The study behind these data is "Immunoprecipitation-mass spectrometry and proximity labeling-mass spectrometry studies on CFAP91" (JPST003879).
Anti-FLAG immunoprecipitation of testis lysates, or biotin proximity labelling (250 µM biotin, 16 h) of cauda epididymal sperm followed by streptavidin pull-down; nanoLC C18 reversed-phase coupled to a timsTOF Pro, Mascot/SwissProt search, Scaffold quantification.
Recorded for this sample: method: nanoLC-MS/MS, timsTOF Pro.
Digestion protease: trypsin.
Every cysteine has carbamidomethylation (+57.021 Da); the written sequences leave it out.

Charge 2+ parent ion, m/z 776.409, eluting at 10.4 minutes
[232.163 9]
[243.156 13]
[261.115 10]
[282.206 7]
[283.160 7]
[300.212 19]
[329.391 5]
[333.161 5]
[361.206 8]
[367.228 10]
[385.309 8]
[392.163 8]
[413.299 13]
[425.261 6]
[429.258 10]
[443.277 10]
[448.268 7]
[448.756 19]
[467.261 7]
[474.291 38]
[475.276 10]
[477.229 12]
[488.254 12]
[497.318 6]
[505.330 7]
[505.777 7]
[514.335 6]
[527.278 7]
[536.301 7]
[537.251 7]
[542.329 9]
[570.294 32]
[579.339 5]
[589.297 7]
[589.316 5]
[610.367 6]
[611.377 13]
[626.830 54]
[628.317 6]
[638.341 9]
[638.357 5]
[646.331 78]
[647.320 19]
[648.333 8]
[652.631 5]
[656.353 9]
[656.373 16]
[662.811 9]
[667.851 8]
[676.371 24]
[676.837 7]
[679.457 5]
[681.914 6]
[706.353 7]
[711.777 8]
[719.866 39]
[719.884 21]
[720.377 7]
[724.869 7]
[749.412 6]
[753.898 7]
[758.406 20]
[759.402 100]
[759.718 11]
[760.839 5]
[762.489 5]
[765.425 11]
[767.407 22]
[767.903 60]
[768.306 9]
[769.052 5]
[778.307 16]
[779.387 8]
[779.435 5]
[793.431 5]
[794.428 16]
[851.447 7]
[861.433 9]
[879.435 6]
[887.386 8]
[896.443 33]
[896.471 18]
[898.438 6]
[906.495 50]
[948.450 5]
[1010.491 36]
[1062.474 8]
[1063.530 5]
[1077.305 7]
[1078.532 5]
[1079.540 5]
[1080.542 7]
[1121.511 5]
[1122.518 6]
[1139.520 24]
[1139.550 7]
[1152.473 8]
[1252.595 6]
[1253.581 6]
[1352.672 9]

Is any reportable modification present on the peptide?
The answer is no.

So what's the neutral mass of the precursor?
1550.803 Da, from (m/z − 1.00728) × 2.

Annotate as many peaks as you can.
589.297 → y5
759.402 → y7 +LG
896.471 → y8 +H
1010.491 → y9 +N
1139.550 → y10 +E
626.830 → y11^2+ +I
719.866 → y13^2+ +SV
542.329 → b5
656.353 → b6 +N
793.431 → b7 +H
906.495 → b8 +L
1078.532 → b10 +GD
628.317 → y6-H2O
879.435 → y8-NH3
1121.511 → y10-H2O
1122.518 → y10-NH3
667.851 → y12-NH3^2+
638.357 → b6-H2O
765.425 → a7
767.407 → p-H2O^2+
767.903 → p-NH3^2+
1079.540 → b10 M+1

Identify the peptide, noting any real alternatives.
LSVIENHLGDLEGR
Confidence: 99%

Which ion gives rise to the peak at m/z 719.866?
The annotation at m/z 719.866 is y13^2+, which stands for the last 13 residues (SVIENHLGDLEGR), charge 2+.